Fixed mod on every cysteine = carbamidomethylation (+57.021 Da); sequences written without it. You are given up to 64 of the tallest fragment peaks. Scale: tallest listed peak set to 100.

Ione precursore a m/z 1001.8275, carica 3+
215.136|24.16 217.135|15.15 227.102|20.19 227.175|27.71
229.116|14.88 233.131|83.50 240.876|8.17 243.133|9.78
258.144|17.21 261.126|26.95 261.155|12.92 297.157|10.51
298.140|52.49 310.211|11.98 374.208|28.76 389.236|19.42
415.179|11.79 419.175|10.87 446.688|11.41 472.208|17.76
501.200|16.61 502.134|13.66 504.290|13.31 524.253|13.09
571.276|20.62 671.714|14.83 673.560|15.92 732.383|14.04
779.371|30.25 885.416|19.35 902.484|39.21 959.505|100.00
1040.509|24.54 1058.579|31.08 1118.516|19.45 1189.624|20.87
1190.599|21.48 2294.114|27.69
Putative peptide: M[Oxidation]IINGELDHIPEAAFFMVGGIEDVLEK [0.90]
Matched intensity: 59%; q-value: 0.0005; Source protein: ATP synthase subunit beta (A0A3Q0KEM2); Residues: 482-508; Species: Schistosoma mansoni; Precursor neutral mass: 3002.461 Da; Order taken from the database: M1-I2, N4-F16, G20-I21, E22-V24, L25-K27
Peak labels:
215.136|24.16 [?] 217.135|15.15 [?] 227.102|20.19 [internal-PE] 227.175|27.71 [internal-II]
229.116|14.88 [?] 233.131|83.50 [a2] 240.876|8.17 [?] 243.133|9.78 [internal-EL]
258.144|17.21 [y2-H2O] 261.126|26.95 [b2] 261.155|12.92 [?] 297.157|10.51 [?]
298.140|52.49 [internal-PEA] 310.211|11.98 [b3-CH4SO] 374.208|28.76 [b3] 389.236|19.42 [y3]
415.179|11.79 [?] 419.175|10.87 [?] 446.688|11.41 [?] 472.208|17.76 [?]
501.200|16.61 [?] 502.134|13.66 [?] 504.290|13.31 [?] 524.253|13.09 [?]
571.276|20.62 [?] 671.714|14.83 [?] 673.560|15.92 [?] 732.383|14.04 [y6]
779.371|30.25 [?] 885.416|19.35 [b8-NH3] 902.484|39.21 [y8] 959.505|100.00 [y9]
1040.509|24.54 [?] 1058.579|31.08 [y10] 1118.516|19.45 [?] 1189.624|20.87 [y11]
1190.599|21.48 [?] 2294.114|27.69 [?]

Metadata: The analysed material came from Schistosoma mansoni. The sample: material: male posterior third (back end); time: adult, 45 days after mouse infection; sex: male. The sample was digested using trypsin.